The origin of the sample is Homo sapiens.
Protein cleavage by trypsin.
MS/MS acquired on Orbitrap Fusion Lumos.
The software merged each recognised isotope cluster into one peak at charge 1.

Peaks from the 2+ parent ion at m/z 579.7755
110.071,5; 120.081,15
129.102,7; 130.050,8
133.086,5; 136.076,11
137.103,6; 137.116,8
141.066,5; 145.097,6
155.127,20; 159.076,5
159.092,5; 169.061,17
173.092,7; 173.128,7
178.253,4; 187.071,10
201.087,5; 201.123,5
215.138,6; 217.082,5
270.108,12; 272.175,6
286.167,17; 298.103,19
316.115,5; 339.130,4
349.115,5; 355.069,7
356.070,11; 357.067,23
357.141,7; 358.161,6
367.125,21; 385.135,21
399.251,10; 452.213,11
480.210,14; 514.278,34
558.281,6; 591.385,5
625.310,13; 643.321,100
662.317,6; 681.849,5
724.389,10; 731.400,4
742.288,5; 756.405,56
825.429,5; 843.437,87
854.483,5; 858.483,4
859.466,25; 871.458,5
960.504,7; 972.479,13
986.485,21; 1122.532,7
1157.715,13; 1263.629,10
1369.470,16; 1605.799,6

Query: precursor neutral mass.
Subtract 1.00728 from the m/z and multiply the result by 2: 1157.536 Da.

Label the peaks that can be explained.
643.321 y(5), 843.437 y(7), 756.405 y(6), 514.278 y(4), 385.135 b(4)-H2O, 155.127 y(1), 298.103 b(3)-H2O, 286.167 y(2), 169.061 b(2)-H2O, 625.310 y(5)-H2O, 972.479 y(8), 399.251 y(3), 187.071 b(2), 137.116 y(1)-H2O, 173.128 int(SL-CO), 358.161 int(LED), 316.115 b(3), 825.429 y(7)-H2O, 742.288 b(7)-H2O, 159.076 a(2), 201.123 int(SL), 217.082 int(ES)

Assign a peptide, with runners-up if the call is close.
EGESLEDLMK(+8) (very high, 99%)

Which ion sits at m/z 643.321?
That peak, m/z 643.321, is y(5): the last 5 residues (EDLMK), charge 1+.

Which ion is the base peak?
m/z 643.321 = y(5); the last 5 residues (EDLMK), charge 1+.